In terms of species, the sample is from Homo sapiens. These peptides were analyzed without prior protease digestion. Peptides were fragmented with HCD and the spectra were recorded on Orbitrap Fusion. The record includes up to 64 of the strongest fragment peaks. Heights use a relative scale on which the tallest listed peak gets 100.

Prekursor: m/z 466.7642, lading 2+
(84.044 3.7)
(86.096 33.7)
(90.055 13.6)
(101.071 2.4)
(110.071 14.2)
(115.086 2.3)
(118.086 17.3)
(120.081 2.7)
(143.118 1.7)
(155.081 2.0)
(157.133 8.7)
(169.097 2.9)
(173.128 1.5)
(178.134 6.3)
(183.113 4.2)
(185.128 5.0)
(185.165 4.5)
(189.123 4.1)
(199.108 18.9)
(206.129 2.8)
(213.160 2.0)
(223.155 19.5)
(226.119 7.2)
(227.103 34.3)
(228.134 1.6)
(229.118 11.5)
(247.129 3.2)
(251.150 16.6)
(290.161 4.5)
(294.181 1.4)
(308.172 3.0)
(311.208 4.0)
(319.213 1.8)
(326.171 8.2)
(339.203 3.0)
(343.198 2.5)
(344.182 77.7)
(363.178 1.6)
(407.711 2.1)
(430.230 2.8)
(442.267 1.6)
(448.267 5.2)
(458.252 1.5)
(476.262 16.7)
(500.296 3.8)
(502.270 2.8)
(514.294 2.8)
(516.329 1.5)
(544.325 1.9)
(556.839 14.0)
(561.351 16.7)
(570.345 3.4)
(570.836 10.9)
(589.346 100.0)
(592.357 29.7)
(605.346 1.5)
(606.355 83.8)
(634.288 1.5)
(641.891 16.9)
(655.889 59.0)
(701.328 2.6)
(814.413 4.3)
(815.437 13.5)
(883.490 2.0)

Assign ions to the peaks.
84.044 imm(E-18); 86.096 imm(L/I); 110.071 imm(H); 118.086 y1; 155.081 int(GP); 157.133 int(AI-28); 169.097 int(PA); 185.128 int(AI); 199.108 int(PE-28); 223.155 a2; 226.119 int(GPA); 227.103 int(PE); 229.118 y2-18; 247.129 y2; 251.150 b2; 290.161 b3-18; 308.172 b3; 326.171 y3-18; 339.203 int(IGPA); 344.182 y3; 448.267 a5; 458.252 precursor-17^2; 476.262 b5; 561.351 a6; 589.346 b6; 815.437 b8

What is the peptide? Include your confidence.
{"HIGPAIPEV": "very strong, 99%"}

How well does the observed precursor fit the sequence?
The m/z should be 466.7636 in theory, so the error is +1.2 ppm.

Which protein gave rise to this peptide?
Protein FAM91A1 (FAM91A1, Q658Y4), residues 521 to 529 (shared; other genes: 1).